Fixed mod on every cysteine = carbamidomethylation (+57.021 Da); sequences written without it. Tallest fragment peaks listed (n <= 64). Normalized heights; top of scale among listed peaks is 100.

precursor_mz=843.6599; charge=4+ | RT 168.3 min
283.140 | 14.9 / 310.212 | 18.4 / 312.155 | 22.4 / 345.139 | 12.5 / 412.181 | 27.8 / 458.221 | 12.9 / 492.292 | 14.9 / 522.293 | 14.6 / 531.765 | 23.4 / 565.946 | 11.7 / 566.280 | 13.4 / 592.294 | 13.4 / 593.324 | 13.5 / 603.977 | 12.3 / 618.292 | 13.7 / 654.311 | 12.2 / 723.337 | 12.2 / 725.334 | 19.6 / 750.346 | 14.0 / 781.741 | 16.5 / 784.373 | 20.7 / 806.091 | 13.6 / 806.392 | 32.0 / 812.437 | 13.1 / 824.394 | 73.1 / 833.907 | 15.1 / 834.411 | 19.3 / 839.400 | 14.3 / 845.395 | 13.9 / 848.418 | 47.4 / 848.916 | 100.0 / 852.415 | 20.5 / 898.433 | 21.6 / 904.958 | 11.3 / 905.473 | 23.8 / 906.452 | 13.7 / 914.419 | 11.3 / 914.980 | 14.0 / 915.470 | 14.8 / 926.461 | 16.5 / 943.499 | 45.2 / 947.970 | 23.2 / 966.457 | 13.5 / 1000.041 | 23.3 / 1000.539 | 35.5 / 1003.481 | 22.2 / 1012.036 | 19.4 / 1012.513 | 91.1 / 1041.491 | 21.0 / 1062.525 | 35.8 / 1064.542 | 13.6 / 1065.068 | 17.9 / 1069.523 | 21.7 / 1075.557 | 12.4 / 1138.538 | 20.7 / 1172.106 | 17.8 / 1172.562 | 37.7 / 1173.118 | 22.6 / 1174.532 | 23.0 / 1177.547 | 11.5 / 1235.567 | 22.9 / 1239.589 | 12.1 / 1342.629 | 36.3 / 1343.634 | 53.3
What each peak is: 283.140 int. PGQ, 412.181 int. PGQE, 492.292 y4, 531.765 y9^2, 618.292 b11^2, 654.311 int. PGQEIE, 725.334 b6, 784.373 y13^2, 806.392 b7-H2O, 824.394 b7, 833.907 y14^2, 834.411 y14^2 iso1, 839.400 prec-NH3^4, 898.433 y15^2, 947.970 y16^2, 1003.481 y17-H2O^2, 1062.525 y9, 1177.547 y10, 1235.567 b11
Sequences that fit:
* EVMVHEVPGQEIEVEVFDKDPDKDDFLGR, probability 90%
Theoretical neutral mass: 3370.6027 Da
Precursor error: +2.3 ppm
Matched intensity: 30%
Bonds covered: 10 of 28
Protein's organism: Homo sapiens
Measured neutral mass: 3370.610 Da

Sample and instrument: organism=Homo sapiens. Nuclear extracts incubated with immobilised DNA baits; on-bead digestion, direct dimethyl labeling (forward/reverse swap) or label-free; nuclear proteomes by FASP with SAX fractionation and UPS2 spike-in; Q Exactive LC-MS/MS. The sample: material: peripheral blood mononuclear cell nuclear extract; treatment: none (nuclear proteome); extract: nuclear extract, FASP digest; method: label-free, SAX fractionation; fraction: SAX pH 3. The fragmentation method was HCD.